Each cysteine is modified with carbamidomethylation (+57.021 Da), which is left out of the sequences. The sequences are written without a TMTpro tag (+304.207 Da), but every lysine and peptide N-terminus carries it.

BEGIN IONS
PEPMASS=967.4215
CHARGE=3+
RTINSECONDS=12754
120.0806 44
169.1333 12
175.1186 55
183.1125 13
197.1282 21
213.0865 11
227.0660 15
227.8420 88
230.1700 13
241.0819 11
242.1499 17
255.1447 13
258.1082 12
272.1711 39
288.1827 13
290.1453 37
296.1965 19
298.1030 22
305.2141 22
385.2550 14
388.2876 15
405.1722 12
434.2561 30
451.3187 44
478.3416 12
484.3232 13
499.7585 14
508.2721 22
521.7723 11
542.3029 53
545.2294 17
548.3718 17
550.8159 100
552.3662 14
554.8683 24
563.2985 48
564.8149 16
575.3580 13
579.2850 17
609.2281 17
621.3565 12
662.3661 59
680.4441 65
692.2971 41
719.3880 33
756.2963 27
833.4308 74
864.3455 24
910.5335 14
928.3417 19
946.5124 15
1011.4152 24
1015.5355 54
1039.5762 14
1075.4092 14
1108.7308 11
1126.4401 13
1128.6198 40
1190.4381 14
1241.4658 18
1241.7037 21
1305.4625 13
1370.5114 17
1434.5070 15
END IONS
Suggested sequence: EEVGNIS(+79.97)ILQENDFGDFGM(+15.99)DDR (near certain)
Modifications: phosphorylation on S7 and oxidation on M19 | Elemental formula: C113[13C]7H184N29[15N]2O48PS | Monoisotopic mass: 2899.2544 Da | Matched intensity: 46% | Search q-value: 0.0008 | Precursor neutral mass: 2899.243 Da
Annotated peaks:
ion	m/z
b5	833.4308
b3	662.3661
y1	175.1186
b7-H3PO4	1015.5355
b2	563.2985
Imm-F	120.0806
y6-CH4SO	692.2971
b8-H3PO4	1128.6198
y2	290.1453
b4	719.3880
b1	434.2561
y6	756.2963
y8-CH4SO	864.3455
y9-CH4SO	1011.4152
tag ion	305.2141
b9-H3PO4	1241.7037
y8	928.3417
y5-CH4SO	545.2294
y5	609.2281
b6	946.5124
y10	1190.4381
y9	1075.4092
y10-CH4SO	1126.4401
y3	405.1722

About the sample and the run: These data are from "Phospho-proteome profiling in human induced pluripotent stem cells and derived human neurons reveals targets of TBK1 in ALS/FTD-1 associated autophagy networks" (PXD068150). Sample species: Homo sapiens. Sample details: method: TMTpro 18-plex, Orbitrap HCD MS2. For digestion, trypsin was used. Frag. method: HCD.